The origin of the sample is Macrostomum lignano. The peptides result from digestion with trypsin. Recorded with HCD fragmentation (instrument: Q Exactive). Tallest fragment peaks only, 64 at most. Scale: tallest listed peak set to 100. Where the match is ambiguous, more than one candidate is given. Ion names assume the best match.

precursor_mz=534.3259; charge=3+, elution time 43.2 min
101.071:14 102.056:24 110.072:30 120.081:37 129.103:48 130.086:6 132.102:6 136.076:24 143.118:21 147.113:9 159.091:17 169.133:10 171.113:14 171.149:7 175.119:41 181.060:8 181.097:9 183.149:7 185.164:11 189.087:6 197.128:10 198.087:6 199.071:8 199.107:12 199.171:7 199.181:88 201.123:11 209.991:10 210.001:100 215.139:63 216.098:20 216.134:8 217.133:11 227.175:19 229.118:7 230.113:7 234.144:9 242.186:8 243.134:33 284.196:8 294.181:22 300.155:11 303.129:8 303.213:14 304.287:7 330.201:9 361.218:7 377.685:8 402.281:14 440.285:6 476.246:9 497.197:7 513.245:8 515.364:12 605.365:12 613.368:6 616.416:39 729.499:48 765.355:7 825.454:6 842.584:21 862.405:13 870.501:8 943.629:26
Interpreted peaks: 175.119 y1 +R; 303.213 y2 +K; 402.281 y3 +V; 515.364 y4 +L; 616.416 y5 +T; 729.499 y6 +L; 842.584 y7 +L; 943.629 y8 +T; 227.175 b2 +IL; 199.181 a2; 303.129 internal SSQ; 101.071 Q immonium; 102.056 E immonium
Peptide candidates:
- ILESSQTLLTLVKR (0.99)
Modifications: none
Elemental formula: C71H129N19O22
Calculated monoisotopic mass: 1599.9560 Da
Precursor mass error: -0.1 ppm
Explained intensity: 33%
Cleavages seen: 9 of 13
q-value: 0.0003
Neutral mass: 1599.956 Da
Residues whose order the peaks leave open: E3-Q6